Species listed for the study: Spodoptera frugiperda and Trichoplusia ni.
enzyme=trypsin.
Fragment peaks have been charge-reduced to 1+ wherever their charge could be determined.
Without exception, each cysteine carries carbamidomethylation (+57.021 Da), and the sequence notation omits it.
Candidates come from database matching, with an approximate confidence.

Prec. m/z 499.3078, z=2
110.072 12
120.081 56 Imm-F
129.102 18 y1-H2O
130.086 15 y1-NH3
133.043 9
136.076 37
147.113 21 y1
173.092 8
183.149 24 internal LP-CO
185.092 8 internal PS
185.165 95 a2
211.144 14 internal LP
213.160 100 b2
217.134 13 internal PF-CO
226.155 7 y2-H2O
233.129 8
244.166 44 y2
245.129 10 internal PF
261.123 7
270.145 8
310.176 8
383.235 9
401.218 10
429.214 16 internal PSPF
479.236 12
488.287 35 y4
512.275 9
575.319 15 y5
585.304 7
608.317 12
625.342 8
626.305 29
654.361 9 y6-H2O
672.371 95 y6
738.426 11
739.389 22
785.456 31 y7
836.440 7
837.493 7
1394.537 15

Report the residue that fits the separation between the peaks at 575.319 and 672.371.
The gap comes to 97.052. The residue that fits is proline (P), residue mass 97.053.

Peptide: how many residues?
9 amino acid residues.

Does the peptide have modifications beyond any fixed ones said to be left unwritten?
No.

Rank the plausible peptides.
VLLPSPFPK
How sure: 99%

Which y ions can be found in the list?
y1, y2, y4, y5, y6 and y7.

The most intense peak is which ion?
The peak at m/z 213.160 is the ion b2, which here means the first 2 residues (VL), charge 1+.

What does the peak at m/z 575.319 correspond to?
The peak at m/z 575.319 is assigned to y5, which represents the last 5 residues (SPFPK), charge 1+.

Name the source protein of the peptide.
Glutathione synthetase (LOC118277326, A0A9R0DSG3, Spodoptera frugiperda), residues 54 to 62; it is shared, with other genes numbering 1.